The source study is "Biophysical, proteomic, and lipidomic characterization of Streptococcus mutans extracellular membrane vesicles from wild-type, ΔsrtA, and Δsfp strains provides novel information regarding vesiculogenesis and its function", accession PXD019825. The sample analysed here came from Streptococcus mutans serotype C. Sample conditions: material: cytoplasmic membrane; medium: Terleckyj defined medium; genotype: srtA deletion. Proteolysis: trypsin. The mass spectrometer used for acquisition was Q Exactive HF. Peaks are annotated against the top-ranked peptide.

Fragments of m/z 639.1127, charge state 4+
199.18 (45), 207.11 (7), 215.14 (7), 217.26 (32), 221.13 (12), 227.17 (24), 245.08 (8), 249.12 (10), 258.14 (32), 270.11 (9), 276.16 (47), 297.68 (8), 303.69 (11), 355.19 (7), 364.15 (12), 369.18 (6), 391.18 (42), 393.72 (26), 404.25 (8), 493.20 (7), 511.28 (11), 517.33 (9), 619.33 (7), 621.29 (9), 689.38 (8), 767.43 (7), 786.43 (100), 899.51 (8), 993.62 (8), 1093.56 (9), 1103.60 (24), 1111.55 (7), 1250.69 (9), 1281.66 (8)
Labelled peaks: a(2) 199.18; internal-LT 215.14; b(2) 227.17; y(2)-H2O 258.14; internal-PGD 270.11; y(2) 276.16; y(7)++ 393.72; y(3) 404.25; y(4) 517.33; y(6) 689.38; y(7) 786.43; y(8) 899.51; b(9) 993.62; y(10) 1103.60; b(12) 1250.69
Shortlist: {"IILTRPAVEAGESLGFLPGDLKEK": "90%"}
Mods: none
Calculated mass: 2552.4214 Da
Error: +0.1 ppm
Explained intensity: 62%
Bonds covered: 10 of 23
Neutral mass: 2552.422 Da
Order not shown by the fragments: L3-E9, A10-E12, S13-L14, G15-F16, G19-D20, E23-K24